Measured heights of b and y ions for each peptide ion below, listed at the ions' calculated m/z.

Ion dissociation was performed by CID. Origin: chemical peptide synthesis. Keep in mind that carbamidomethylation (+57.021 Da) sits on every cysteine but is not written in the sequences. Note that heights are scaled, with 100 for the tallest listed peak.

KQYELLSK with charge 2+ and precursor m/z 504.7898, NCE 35
147.113: 2% y1
230.660: 2% y4++
234.145: 21% y2
257.161: 6% b2
275.137: 1% b4++
295.181: 2% y5++
331.679: 1% b5++
347.229: 16% y3
376.713: 2% y6++
388.221: 2% b6++
420.224: 4% b3
431.737: 20% b7++
440.742: 10% y7++
460.313: 31% y4
549.267: 8% b4
589.356: 14% y5
662.351: 9% b5
752.419: 82% y6
775.435: 25% b6
862.467: 28% b7
880.477: 100% y7

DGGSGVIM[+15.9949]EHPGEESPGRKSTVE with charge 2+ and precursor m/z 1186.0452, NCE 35
563.304: 2% y5
586.283: 1% b7
755.368: 2% y14++
776.426: 1% y7
798.336: 2% b16++
862.361: 2% b9
873.479: 12% y8
893.407: 6% y16++
949.949: 6% y17++
960.511: 18% y9
968.945: 7% b19++
999.420: 18% b10
1012.461: 1% b20++
1027.994: 2% y19++
1062.984: 2% b21++
1071.510: 8% y20++
1089.553: 12% y10
1096.473: 48% b11
1100.021: 8% y21++
1112.519: 16% b22++
1128.532: 100% y22++
1153.494: 2% b12
1218.596: 3% y11
1275.618: 4% y12
1282.537: 3% b13
1372.670: 54% y13
1411.579: 7% b14
1498.611: 3% b15
1509.729: 12% y14
1638.772: 3% y15
1785.807: 2% y16

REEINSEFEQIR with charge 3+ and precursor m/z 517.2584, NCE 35
175.119: 10% y1
264.642: 2% b4++
273.156: 3% y4++
286.151: 1% b2
288.203: 15% y2
321.664: 5% b5++
346.690: 52% y5++
365.180: 10% b6++
411.211: 6% y6++
415.194: 12% b3
416.262: 27% y3
429.701: 22% b7++
454.727: 15% y7++
503.235: 36% b8++
511.749: 27% y8++
528.278: 11% b4
545.304: 51% y4
567.757: 20% b9++
568.291: 2% y9++
631.786: 20% b10++
632.812: 2% y10++
642.321: 23% b5
688.328: 28% b11++
692.373: 100% y5
729.353: 9% b6
821.415: 7% y6
858.395: 29% b7
908.447: 6% y7
1005.464: 2% b8

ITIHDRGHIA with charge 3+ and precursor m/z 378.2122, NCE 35
203.139: 3% y2
215.139: 9% b2
277.164: 2% y5++
334.677: 3% y6++
340.198: 5% y3
368.709: 2% b6++
403.207: 14% y7++
459.749: 67% y8++
465.282: 26% b4
510.273: 100% y9++
522.291: 4% b9++
668.347: 1% y6

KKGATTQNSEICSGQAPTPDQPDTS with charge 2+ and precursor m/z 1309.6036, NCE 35
419.177: 5% y4
486.303: 2% b5
547.236: 14% y5
587.351: 3% b6
715.410: 4% b7
759.316: 54% y7
795.881: 1% b15++
829.453: 7% b8
831.399: 2% b16++
860.363: 6% y8
879.926: 1% b17++
916.485: 4% b9
930.449: 6% b18++
957.416: 74% y9
978.976: 1% b19++
1028.453: 48% y10
1036.489: 44% b20++
1045.527: 17% b10
1100.519: 79% b21++
1149.045: 2% b22++
1156.512: 3% y11
1158.611: 36% b11
1206.558: 100% b23++
1213.533: 7% y12
1245.556: 7% y24++
1257.082: 28% b24++
1318.642: 5% b12
1405.674: 11% b13
1460.596: 12% y14
1462.695: 8% b14
1573.680: 10% y15
1590.754: 36% b15
1661.791: 81% b16
1758.844: 2% b17
1789.755: 2% y17
1859.892: 37% b18
1903.797: 2% y18

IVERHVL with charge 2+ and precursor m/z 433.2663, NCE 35
213.160: 13% b2
231.170: 10% y2
318.185: 22% b5++
327.190: 5% y5++
342.202: 2% b3
368.229: 100% y3
376.724: 64% y6++
498.303: 4% b4
524.330: 9% y4
635.362: 59% b5
653.373: 53% y5
734.431: 5% b6
752.441: 11% y6

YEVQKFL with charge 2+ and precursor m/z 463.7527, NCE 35
132.102: 1% y1
279.170: 10% y2
293.113: 76% b2
317.700: 3% y5++
382.221: 1% y6++
392.182: 15% b3
398.205: 29% b6++
407.265: 22% y3
520.240: 5% b4
535.324: 24% y4
634.392: 100% y5
648.335: 8% b5
763.435: 6% y6
795.404: 29% b6